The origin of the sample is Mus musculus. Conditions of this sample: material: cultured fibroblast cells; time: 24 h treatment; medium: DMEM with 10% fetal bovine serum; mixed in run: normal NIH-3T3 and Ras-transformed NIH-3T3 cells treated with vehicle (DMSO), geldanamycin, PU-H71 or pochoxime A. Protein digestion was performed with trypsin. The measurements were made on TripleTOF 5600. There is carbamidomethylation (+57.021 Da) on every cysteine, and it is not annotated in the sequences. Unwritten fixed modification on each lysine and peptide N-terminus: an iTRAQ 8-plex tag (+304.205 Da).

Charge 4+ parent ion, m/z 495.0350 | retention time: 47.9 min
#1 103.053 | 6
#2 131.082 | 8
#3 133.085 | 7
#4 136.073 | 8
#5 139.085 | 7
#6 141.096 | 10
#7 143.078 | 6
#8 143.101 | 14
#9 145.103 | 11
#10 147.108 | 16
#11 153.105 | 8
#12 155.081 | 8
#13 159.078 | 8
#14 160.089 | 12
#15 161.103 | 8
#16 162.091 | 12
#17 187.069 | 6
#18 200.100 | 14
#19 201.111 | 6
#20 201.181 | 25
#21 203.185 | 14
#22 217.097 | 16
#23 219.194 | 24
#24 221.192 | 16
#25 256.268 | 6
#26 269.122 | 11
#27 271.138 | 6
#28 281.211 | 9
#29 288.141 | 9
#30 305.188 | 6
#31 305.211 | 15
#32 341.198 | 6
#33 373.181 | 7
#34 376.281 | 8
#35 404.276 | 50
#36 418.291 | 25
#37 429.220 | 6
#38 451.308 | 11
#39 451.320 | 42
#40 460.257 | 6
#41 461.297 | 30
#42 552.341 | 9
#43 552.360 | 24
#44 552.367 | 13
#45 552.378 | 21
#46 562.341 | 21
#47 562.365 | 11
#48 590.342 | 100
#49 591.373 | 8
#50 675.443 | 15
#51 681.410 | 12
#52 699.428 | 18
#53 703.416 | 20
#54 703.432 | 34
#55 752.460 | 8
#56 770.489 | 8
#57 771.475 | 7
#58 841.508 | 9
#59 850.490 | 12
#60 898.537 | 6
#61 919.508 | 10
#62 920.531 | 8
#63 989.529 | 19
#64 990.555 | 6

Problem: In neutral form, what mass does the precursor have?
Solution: 1976.111 Da [(m/z − 1.00728) × 4].

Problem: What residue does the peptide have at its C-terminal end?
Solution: Lysine, symbol K.

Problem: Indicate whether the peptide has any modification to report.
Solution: No, none to report.

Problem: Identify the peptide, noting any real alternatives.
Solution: VGEIFSAAGAAFTK (99%)

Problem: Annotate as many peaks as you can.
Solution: y1 = 451.320, y2 = 552.367, y3 = 699.428, y5 = 841.508, y6 = 898.537, b1 = 404.276, b2 = 461.297, b3 = 590.342, b4 = 703.432, b5 = 850.490, y3-H2O = 681.410, y4-H2O = 752.460, b6-H2O = 919.508, b7-H2O = 990.555, a1 = 376.281, a3 = 562.341, internal-GE = 187.069, internal-AAG = 200.100, internal-AAGA = 271.138, whole tag = 305.211

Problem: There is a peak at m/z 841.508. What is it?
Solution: The peak at m/z 841.508 comes from y5, that is, the last 5 residues (AAFTK), charge 1+.

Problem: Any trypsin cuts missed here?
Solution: Missed cleavages: none.

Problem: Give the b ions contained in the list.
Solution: b1, b2, b3, b4 and b5.